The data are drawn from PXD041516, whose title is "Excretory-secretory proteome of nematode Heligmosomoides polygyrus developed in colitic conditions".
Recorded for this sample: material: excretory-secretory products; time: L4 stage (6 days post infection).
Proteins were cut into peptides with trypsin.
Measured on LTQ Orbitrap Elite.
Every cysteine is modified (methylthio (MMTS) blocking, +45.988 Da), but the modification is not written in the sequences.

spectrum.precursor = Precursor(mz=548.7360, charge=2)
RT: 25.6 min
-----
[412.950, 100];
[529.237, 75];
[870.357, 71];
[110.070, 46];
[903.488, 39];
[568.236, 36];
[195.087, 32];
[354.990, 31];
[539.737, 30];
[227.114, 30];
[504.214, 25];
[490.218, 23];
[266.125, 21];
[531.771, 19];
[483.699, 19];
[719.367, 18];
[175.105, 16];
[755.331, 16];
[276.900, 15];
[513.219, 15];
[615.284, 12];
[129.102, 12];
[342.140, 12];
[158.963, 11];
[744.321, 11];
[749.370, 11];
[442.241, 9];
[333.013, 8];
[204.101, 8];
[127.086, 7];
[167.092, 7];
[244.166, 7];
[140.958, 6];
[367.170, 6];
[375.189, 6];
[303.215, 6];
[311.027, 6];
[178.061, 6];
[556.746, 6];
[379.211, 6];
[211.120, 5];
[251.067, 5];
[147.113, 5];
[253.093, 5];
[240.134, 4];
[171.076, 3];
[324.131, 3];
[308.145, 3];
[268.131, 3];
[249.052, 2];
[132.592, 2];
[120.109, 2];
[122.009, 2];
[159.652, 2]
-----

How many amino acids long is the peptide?
Length: 10 residues.

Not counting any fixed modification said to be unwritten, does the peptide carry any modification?
No reportable modification.

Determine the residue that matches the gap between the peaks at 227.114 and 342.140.
The spacing comes out at 115.026. That corresponds to aspartate (D), residue mass 115.027.

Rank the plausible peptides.
1. ARGEDPEDHA [99%]

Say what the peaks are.
immonium H: 110.070
b(2)-NH3: 211.120
y(2): 227.114
internal-DH: 253.093
y(3)-H2O: 324.131
y(3): 342.140
b(9)^2+: 504.214
y(9)^2+: 513.219
b(5): 529.237
precursor-H2O^2+: 539.737
y(5): 568.236
b(7): 755.331
b(8): 870.357

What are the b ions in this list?
b5, b7, b8 and b9.

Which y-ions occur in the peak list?
y2, y3, y5 and y9.